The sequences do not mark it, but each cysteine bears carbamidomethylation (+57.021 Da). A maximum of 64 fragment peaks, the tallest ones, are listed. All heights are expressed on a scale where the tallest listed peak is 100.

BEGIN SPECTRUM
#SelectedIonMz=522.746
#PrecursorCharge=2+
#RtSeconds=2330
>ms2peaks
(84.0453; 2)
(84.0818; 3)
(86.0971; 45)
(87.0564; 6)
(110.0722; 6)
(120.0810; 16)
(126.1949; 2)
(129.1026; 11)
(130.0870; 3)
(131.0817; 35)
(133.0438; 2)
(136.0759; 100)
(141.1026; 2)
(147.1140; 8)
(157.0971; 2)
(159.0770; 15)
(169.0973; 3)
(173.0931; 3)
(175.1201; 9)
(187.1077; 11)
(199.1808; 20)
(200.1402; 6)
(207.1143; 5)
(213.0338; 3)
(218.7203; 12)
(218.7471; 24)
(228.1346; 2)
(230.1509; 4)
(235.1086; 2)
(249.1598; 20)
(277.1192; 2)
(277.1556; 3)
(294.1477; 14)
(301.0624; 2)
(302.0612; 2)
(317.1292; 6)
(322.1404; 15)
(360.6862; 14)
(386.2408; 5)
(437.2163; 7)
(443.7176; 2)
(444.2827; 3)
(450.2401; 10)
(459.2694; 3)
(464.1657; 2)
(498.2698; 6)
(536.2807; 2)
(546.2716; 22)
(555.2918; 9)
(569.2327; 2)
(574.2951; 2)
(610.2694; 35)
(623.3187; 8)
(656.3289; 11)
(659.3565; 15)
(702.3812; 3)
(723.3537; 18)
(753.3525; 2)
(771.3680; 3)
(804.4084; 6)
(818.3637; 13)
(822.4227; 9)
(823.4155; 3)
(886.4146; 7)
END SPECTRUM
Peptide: SAYLCGVM(ox)K, 99%
Modified residues: oxidation on M8 | Monoisotopic mass: 1043.4780 Da | Backbone bonds with an ion: 6 of 8 | Residues whose order the peaks leave open: S1-A2, G6-V7
What each peak is: {"y1 +K": 147.1140, "y2 +M(ox)": 294.1477, "y4 +GV": 450.2401, "y5 +C": 610.2694, "y6 +L": 723.3537, "y7 +Y": 886.4146, "y7++": 443.7176, "b2 +SA": 159.0770, "b3 +Y": 322.1404, "y1-H2O": 129.1026, "y1-NH3": 130.0870, "y2-CH4SO": 230.1509, "y2-NH3": 277.1192, "y4-CH4SO": 386.2408, "y5-CH4SO": 546.2716, "y6-CH4SO": 659.3565, "y7-CH4SO": 822.4227, "a2": 131.0817, "int(GV)": 157.0971, "int(AY-CO)": 207.1143, "int(AY)": 235.1086, "int(YL-CO)": 249.1598, "int(YL)": 277.1556, "int(CGV)": 317.1292, "int(CGVM(ox))": 464.1657, "immonium K-NH3": 84.0818, "immonium L/I": 86.0971, "immonium C(cam)": 133.0438, "immonium Y": 136.0759}

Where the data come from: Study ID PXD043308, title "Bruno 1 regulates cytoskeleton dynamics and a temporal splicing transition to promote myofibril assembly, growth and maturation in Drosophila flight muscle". The sample was obtained from Drosophila melanogaster. Sample conditions: material: flight muscle. The peptides result from digestion with trypsin. Acquisition details: instrument Q Exactive HF, fragmentation HCD.